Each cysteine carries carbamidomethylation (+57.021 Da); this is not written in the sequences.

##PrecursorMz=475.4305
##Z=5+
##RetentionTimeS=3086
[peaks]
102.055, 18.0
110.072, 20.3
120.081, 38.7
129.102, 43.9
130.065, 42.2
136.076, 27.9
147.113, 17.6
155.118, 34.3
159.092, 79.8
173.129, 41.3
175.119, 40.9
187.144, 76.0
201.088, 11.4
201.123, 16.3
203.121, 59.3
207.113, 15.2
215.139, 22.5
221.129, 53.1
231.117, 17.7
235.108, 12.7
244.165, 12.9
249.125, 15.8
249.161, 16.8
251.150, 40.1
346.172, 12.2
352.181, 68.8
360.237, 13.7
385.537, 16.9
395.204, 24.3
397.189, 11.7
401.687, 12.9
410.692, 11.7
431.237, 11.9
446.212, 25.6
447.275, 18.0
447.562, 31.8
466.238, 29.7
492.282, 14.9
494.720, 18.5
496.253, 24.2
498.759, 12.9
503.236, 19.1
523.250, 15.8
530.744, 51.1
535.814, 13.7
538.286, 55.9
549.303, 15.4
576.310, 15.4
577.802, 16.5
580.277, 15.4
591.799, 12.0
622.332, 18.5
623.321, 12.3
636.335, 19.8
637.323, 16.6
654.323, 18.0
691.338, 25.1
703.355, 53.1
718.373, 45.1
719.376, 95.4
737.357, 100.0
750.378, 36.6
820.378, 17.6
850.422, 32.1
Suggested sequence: IRDKPEEQWWNAEDSEGKR
Reliability: firm, 99%
Other possibilities: nothing close
Mods: none
Molecular formula: C102H153N31O35
Monoisotopic mass: 2372.1145 Da
Precursor error: +0.7 ppm
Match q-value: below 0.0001
From protein: Adapter molecule crk (Crk, Q64010)
Location: 161-179
Neutral mass: 2372.116 Da
Assignments: 175.12 = y1 +R, 360.24 = y3 +GK, 576.31 = y5 +SE, 691.34 = y6 +D, 346.17 = y6++, 231.12 = y6+++, 820.38 = y7 +E, 410.69 = y7++, 446.21 = y8++ +A, 503.24 = y9++ +N, 498.76 = b8++, 591.80 = b9++ +W, 401.69 = y7-H2O++, 494.72 = y9-NH3++, 102.06 = imm. E, 159.09 = imm. W

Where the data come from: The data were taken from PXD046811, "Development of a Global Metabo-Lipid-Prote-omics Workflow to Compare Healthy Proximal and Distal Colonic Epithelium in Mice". Sample from Mus musculus. Sample conditions: genotype: wild type; health: healthy. Proteins were cut into peptides with trypsin. Mass spectrometer: Q Exactive HF-X. Fragmentation method: HCD.